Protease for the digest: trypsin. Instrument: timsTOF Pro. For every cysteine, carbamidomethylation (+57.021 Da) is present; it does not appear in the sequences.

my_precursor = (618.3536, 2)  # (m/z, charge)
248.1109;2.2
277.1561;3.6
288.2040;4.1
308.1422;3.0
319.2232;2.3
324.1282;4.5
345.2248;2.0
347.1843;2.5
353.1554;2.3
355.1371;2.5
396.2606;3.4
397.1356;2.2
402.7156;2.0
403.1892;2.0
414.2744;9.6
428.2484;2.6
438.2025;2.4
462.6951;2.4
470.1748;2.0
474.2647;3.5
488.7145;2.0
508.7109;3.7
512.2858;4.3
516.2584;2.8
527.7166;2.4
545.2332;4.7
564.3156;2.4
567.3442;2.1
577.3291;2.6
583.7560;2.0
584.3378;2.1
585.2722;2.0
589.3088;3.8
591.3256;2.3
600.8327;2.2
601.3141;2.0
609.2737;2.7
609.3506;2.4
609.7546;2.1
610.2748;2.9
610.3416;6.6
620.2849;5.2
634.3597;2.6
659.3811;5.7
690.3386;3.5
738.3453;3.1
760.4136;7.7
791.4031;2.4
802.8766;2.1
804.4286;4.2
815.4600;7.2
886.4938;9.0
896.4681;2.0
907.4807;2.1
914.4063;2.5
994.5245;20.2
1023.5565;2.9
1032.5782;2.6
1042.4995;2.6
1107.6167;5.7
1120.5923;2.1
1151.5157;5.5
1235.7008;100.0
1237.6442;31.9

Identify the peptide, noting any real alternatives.
KLSFTGSTPIGK, 99%

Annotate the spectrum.
396.26 -> y4-H2O; 402.72 -> b8-H2O(2+); 414.27 -> y4; 577.33 -> b5; 584.34 -> y6-H2O; 609.35 -> precursor-H2O(2+); 634.36 -> b6; 659.38 -> y7; 760.41 -> y8; 804.43 -> b8-H2O; 907.48 -> y9; 994.52 -> y10; 1032.58 -> b10; 1107.62 -> y11; 1235.70 -> precursor

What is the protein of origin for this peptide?
Succinic semialdehyde dehydrogenase (CCNA_03242, A0A0H3CEE2), residues 228 to 239.

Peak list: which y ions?
y4, y7, y8, y9, y10 and y11.